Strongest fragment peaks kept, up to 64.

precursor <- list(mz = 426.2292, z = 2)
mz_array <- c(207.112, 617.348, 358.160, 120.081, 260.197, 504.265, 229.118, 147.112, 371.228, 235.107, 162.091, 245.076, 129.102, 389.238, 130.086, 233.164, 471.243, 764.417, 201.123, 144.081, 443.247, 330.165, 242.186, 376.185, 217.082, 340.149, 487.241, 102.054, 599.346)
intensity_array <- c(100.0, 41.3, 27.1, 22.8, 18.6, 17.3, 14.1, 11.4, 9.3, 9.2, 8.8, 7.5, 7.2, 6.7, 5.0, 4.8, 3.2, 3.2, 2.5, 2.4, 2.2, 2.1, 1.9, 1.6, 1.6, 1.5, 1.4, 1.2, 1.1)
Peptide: SFLDELK
Confidence: 99%
Formula: C39H62N8O13
Mass error: +0.2 ppm
Matched intensity: 94%
Bond coverage: 6 of 6
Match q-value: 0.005
Precursor neutral mass: 850.444 Da
Assignments:
147.112: y(1) +K
260.197: y(2) +L
389.238: y(3) +E
504.265: y(4) +D
617.348: y(5) +L
764.417: y(6) +F
235.107: b(2) +SF
129.102: y(1)-18
130.086: y(1)-17
242.186: y(2)-18
371.228: y(3)-18
487.241: y(4)-17
207.112: a(2)
201.123: int LD-28
217.082: int DE-28
229.118: int LD
245.076: int DE
340.149: int LDE-18
358.160: int LDE
376.185: int FLD
471.243: int LDEL
102.054: E immonium
120.081: F immonium

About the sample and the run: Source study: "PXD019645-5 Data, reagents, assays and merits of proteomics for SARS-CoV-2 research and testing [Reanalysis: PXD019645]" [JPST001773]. The digesting enzyme was trypsin. The experiment used Orbitrap Fusion Lumos as its mass spectrometer.